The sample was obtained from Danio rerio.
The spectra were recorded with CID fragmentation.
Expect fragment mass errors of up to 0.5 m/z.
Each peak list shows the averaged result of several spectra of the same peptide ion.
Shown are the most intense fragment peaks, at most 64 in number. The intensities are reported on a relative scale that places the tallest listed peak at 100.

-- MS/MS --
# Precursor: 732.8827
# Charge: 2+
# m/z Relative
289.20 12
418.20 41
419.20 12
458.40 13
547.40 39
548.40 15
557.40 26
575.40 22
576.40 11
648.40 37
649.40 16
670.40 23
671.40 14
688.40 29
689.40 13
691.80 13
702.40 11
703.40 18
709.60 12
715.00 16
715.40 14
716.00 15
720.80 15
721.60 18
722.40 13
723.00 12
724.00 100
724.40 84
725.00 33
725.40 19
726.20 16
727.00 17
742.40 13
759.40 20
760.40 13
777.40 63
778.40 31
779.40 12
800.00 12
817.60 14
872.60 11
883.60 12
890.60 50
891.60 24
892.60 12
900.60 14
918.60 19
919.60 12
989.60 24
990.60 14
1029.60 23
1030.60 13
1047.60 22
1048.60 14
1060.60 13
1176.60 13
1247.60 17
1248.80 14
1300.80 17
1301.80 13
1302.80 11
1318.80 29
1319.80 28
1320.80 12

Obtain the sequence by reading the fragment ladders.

Precursor record: m/z 732.8827 | charge 2+ | neutral mass 1463.751 Da.

Reading the y ions from the C-terminus, with water plus a proton (19.018) as the start:
y ion 289.20: +270.18 = a gap (could be N + R, in either order)
y ion 418.20: +129.00 = E
y ion 547.40: +129.20 = E
y ion 648.40: +101.00 = T
y ion 777.40: +129.00 = E
y ion 890.60: +113.20 = L/I
y ion 989.60: +99.00 = V
y ion 1060.60: +71.00 = A
y ion 1320.80: +260.20 = a gap (could be E + M, or F + L/I, or L/I + M(+15.99), or P + Y, in either order)
Delta mass, final y ion to intact peptide (MH+): 143.96 = a gap (could be G + S, in either order)

b series, N-terminal end first, starting from the mass of a proton (1.007):
b ion 575.40: +574.39 = a gap of unknown composition
b ion 688.40: +113.00 = L/I
b ion 817.60: +129.20 = E
b ion 918.60: +101.00 = T
b ion 1047.60: +129.00 = E
b ion 1176.60: +129.00 = E
b ion 1247.60: +71.00 = A
b ion 1318.80: +71.20 = A
How far from the last b ion to MH+ minus water? 127.95 = K/Q

So far the sequence reads [143.96][260.20]AVLETEEAA(K/Q), with masses in place of the unread parts. L = Leu or Ile.

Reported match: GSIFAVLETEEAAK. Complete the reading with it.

143.96 = GS (calculated 144.053)
260.20 = IF (calculated 260.152)
Total: 1463.751 Da calculated, 1463.751 Da from the precursor.

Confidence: secure, 99%
Marked peaks: 289.20 [y3], 418.20 [y4], 419.20 [y4 isotope], 458.40 [b5-H2O], 547.40 [y5], 548.40 [y5 isotope], 557.40 [b6-H2O], 575.40 [b6], 648.40 [y6], 649.40 [y6 isotope], 670.40 [b7-H2O], 688.40 [b7], 689.40 [b7 isotope], 724.00 [prec-H2O^2], 759.40 [y7-H2O], 777.40 [y7], 778.40 [y7 isotope], 817.60 [b8], 890.60 [y8], 891.60 [y8 isotope], 900.60 [b9-H2O], 918.60 [b9], 919.60 [b9 isotope], 989.60 [y9], 990.60 [y9 isotope], 1029.60 [b10-H2O], 1030.60 [b10-H2O isotope], 1047.60 [b10], 1048.60 [b10 isotope], 1060.60 [y10], 1176.60 [b11], 1247.60 [b12], 1300.80 [b13-H2O], 1301.80 [b13-H2O isotope], 1318.80 [b13], 1319.80 [b13 isotope], 1320.80 [y12]